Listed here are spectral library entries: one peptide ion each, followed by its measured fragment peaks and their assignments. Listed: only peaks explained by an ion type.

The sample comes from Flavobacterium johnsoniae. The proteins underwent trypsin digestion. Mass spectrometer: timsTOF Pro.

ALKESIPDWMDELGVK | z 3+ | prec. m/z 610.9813
(1189.561 65) (y10)
(1092.508 10) (y9)
(977.470 21) (y8)
(854.451 14) (b8)
(791.405 46) (y7)
(708.335 6) (b12++)
(660.356 100) (y6)
(642.386 24) (b6)
(624.369 18) (b6-H2O)
(604.978 15) (prec-H2O+++)
(545.335 7) (y5)
(529.298 20) (b5)
(480.730 6) (y8-NH3++)
(424.260 8) (b4-H2O)
(416.284 10) (y4)
Estimated confidence: 0.99

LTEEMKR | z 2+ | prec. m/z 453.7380
(793.388 70) (y6)
(776.364 8) (y6-NH3)
(775.372 6) (y6-H2O)
(692.339 100) (y5)
(563.299 44) (y4)
(444.739 7) (prec-H2O++)
(434.254 39) (y3)
(397.194 26) (y6++)
(388.188 10) (y6-H2O++)
(344.182 9) (b3)
(273.145 3) (y4-H2O++)
Estimated confidence: 0.98